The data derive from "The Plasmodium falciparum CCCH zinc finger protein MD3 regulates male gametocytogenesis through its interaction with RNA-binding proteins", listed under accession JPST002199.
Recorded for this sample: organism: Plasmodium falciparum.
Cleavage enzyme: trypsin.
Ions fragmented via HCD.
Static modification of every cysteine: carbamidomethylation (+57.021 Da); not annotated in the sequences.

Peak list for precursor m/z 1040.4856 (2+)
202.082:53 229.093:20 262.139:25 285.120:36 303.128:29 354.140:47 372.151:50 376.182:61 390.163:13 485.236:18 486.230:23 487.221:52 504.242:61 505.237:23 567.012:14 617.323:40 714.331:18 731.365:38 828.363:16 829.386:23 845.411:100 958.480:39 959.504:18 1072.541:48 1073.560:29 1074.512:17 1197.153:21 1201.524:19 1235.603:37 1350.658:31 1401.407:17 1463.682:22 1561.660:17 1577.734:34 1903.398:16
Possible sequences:
1. SNTSINNNYNINNIQNDK: near certain, 99%
Modified residues: none
Precursor mass error: -2.4 ppm
Bonds covered: 14 of 17
Measured neutral mass: 2078.957 Da
Fragment assignments:
202.082 53 b2
229.093 20 int(NN)
262.139 25 y2
285.120 36 b3-18
303.128 29 b3
354.140 47 n/a
372.151 50 b4-18
376.182 61 y3
390.163 13 b4
485.236 18 b5-18
486.230 23 y4-18
487.221 52 y4-17
504.242 61 y4
505.237 23 int(NYNI)
567.012 14 n/a
617.323 40 y5
714.331 18 y6-17
731.365 38 y6
828.363 16 n/a
829.386 23 n/a
845.411 100 y7
958.480 39 y8
959.504 18 n/a
1072.541 48 y9
1073.560 29 n/a
1074.512 17 n/a
1197.153 21 n/a
1201.524 19 n/a
1235.603 37 y10
1350.658 31 n/a
1401.407 17 n/a
1463.682 22 y12
1561.660 17 n/a
1577.734 34 y13
1903.398 16 n/a